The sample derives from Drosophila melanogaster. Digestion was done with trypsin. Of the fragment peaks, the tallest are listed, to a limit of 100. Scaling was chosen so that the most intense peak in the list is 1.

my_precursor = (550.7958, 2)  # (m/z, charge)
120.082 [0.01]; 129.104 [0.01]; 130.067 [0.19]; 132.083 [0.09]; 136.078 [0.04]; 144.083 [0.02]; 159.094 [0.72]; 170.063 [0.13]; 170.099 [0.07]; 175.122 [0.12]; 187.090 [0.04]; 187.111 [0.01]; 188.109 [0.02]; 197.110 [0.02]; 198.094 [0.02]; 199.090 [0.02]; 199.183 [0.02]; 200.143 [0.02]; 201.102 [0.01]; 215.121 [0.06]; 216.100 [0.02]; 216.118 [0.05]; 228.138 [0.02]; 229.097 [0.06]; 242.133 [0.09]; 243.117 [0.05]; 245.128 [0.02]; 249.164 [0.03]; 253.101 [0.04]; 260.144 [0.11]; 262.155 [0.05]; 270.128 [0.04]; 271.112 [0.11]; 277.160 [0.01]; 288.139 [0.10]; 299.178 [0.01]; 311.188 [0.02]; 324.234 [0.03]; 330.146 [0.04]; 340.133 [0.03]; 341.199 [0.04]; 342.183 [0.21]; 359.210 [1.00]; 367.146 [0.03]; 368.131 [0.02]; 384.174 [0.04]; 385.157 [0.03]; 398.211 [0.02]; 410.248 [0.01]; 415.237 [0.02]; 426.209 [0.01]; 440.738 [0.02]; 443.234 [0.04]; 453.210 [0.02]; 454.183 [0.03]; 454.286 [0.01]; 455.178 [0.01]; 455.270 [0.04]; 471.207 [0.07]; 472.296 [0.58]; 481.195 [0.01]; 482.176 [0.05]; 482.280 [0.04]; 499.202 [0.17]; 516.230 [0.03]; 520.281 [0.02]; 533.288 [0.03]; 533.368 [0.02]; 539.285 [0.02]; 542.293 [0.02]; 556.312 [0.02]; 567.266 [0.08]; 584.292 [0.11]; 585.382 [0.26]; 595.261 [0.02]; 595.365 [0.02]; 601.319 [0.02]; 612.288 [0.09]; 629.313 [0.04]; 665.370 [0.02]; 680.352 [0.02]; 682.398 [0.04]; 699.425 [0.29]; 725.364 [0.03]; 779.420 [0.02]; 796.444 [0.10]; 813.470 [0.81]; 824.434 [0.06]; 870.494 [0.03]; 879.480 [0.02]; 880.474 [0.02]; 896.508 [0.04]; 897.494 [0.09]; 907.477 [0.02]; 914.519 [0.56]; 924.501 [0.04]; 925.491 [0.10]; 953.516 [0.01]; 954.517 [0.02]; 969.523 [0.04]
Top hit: WTNNLLPSR
Match confidence: 0.99
Modifications: none
Elemental formula: C49H77N15O14
Theoretical neutral mass: 1099.5774 Da
Intensity explained: 71%
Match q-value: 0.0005
Stretches of unproven order: none
Peak annotations: 359.210: y3+ | 813.470: y7+ | 159.094: imm(W) | 472.296: y4+ | 914.519: y8+ | 699.425: y6+ | 585.382: y5+ | 342.183: y3-NH3+ | 499.202: b4-NH3+ | 175.122: y1+ | 260.144: a2+ | 288.139: b2+ | 796.444: y7-NH3+ | 612.288: b5-NH3+ | 897.494: y8-NH3+ | 229.097: internal NN | 262.155: y2+ | 455.270: y4-NH3+ | 896.508: y8-H2O+ | 629.313: b5+ | 682.398: y6-NH3+ | 330.146: internal TNN | 443.234: internal TNNL | 270.128: b2-H2O+ | 341.199: y3-H2O+ | 384.174: b3-H2O+ | 324.234: internal LLP | 385.157: b3-NH3+ | 516.230: b4+ | 542.293: prec-NH3++ | 216.100: internal TN | 601.319: a5+ | 228.138: y4-NH3++ | 245.128: y2-NH3+ | 201.102: internal NN-CO | 454.286: y4-H2O+